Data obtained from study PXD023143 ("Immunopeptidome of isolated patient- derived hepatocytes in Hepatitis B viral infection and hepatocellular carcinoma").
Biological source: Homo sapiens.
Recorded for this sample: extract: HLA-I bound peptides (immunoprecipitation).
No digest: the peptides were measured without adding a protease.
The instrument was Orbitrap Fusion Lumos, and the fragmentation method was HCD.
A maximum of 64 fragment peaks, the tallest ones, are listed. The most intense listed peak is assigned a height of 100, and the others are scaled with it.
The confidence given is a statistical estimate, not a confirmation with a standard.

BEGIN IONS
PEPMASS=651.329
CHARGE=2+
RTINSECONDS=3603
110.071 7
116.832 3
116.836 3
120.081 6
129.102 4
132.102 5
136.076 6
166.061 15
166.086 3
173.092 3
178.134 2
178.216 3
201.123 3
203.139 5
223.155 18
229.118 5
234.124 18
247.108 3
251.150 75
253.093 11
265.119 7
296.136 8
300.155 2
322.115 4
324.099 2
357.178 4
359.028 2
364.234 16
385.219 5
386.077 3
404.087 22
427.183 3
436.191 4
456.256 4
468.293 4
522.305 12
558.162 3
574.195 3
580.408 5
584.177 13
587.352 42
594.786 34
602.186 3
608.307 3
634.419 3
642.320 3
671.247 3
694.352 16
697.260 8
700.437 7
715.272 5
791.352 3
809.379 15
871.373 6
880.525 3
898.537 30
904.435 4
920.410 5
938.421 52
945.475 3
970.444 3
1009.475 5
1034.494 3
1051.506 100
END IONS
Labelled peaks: y1 +F 166.086 | y4 +SIR 522.305 | y6 +GD 694.352 | y7 +D 809.379 | y8 +E 938.421 | y9 +I 1051.506 | y10(2+) +H 594.786 | b2 +LH 251.150 | b3 +I 364.234 | b5 +ED 608.307 | y8-18 920.410 | a2 223.155 | parent-18(2+) 642.320 | internal SI 201.123 | imm(H) 110.071 | imm(F) 120.081
Leading candidate: LHIEDGDSIRF
Confidence: 99%
Modified residues: none | Calculated mass: 1300.6412 Da | Explained intensity: 54% | Cleavages seen: 7 of 10 | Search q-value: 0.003 | Protein match: Persulfide dioxygenase ETHE1, mitochondrial (ETHE1, O95571) | Residues: 112-122 | Species: Homo sapiens | Neutral mass: 1300.643 Da | Order not shown by the fragments: G6-D7, S8-R10